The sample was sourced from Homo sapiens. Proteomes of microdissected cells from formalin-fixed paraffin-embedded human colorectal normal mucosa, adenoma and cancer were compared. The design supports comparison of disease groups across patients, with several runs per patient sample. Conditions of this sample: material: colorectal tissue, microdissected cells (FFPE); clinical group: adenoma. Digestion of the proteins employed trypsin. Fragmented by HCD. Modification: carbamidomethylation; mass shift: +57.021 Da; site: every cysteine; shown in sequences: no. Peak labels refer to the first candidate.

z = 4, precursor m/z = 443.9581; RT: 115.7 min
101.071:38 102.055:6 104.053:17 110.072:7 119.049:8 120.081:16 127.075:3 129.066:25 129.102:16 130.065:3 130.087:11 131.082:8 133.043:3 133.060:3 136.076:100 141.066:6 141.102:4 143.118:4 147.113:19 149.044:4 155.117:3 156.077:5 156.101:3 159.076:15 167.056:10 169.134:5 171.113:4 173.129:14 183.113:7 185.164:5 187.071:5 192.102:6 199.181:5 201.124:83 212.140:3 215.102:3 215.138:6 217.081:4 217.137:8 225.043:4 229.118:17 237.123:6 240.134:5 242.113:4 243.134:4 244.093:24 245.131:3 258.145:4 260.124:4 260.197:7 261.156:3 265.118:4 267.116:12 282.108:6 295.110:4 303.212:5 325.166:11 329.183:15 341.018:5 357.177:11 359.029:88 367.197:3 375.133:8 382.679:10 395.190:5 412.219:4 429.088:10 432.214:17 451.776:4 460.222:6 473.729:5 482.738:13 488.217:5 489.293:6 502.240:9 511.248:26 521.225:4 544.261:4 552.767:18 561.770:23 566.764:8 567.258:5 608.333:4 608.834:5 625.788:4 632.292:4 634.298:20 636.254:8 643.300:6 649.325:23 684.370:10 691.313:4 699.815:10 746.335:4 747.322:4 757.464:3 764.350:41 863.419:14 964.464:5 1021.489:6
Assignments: imm. Y at 136.076, int TV at 201.124, y5 at 764.350, a2 at 101.071, y8^2 at 511.248, b2 at 129.066, b3 at 244.093, y9^2 at 561.770, y4 at 649.325, y10-H2O^2 at 634.298, y1 at 147.113, y9-H2O^2 at 552.767, y6^2 at 432.214, imm. M at 104.053, int DI at 229.118, y1-H2O at 129.102, a4 at 329.183, int TG at 159.076, y6 at 863.419, int TV-CO at 173.129, y7^2 at 482.738, int MY-CO at 267.116, b4 at 357.177, y1-NH3 at 130.087, y4^2 at 325.166, y5^2 at 382.679, y11-H2O^2 at 699.815, y8-H2O^2 at 502.240, int TG-CO at 131.082, int VDC at 375.133, int IM-CO at 217.137, int TV-H2O at 183.113, y8 at 1021.489, int YT-CO at 237.123, y10^2 at 643.300, a5 at 460.222, int TG-H2O at 141.066, y3 at 489.293, y7 at 964.464, y2 at 303.212, int GTV-H2O at 240.134, int AD at 187.071, b5 at 488.217, y7-H2O^2 at 473.729, int YT at 265.118, int TGT-H2O at 242.113, int TGT at 260.124, y5-H2O at 746.335, y5-NH3 at 747.322, int GTV at 258.145, int MY at 295.110, y4-NH3 at 632.292, imm. C(cam) at 133.043, int VD at 215.102, int IM at 245.131
Candidate peptides:
#1 GADIMYTGTVDCWRK 99%
PTMs: only the fixed ones; Elemental formula: C76H117N21O24S2; Theoretical neutral mass: 1771.8022 Da; Cleavages seen: 13 of 14; Measured neutral mass: 1771.803 Da; Stretches of unproven order: G1-A2